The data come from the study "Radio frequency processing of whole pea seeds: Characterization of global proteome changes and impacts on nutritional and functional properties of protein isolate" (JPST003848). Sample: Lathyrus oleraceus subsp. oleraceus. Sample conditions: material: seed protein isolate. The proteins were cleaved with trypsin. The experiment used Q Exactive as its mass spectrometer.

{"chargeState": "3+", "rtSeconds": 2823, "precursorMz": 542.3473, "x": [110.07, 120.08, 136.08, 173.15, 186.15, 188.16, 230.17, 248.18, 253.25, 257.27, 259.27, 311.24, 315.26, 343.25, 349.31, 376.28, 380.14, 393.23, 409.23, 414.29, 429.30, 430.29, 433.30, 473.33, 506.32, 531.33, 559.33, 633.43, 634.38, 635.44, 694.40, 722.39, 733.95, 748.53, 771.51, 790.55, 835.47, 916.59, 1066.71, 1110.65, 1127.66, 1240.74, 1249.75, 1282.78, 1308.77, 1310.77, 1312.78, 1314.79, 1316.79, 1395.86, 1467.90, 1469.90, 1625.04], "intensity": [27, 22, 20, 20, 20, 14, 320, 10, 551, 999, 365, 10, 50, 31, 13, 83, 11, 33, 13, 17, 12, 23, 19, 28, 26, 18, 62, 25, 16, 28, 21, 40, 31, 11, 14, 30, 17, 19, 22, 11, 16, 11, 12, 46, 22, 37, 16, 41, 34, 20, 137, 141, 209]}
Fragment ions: {"y1 +K[TMT6plex]": 376.28, "y3 +GK[TMT6plex]": 790.55, "y5 +YI": 1066.71, "y7 +SE": 1282.78, "b1 +[TMT6plex]-L": 343.25, "b2 +S": 430.29, "b3 +E": 559.33, "b4 +Y": 722.39, "b5 +I": 835.47, "b7 +GK[TMT6plex]": 1249.75, "a1": 315.26, "a3": 531.33, "a4": 694.40, "imm. Y": 136.08, "whole tag": 230.17}
Leading candidate: [TMT6plex]-LSEYIGK[TMT6plex]K[TMT6plex]
Assignment confidence: highly likely, 90%
Competing matches: none in contention
Mods: a TMT 6/10/11-plex tag on the N-terminus, a TMT 6/10/11-plex tag on K7 and a TMT 6/10/11-plex tag on K8
Error: +2.0 ppm
Matched intensity: 21%
Measured neutral mass: 1624.020 Da
Residues whose order the peaks leave open: G6-K7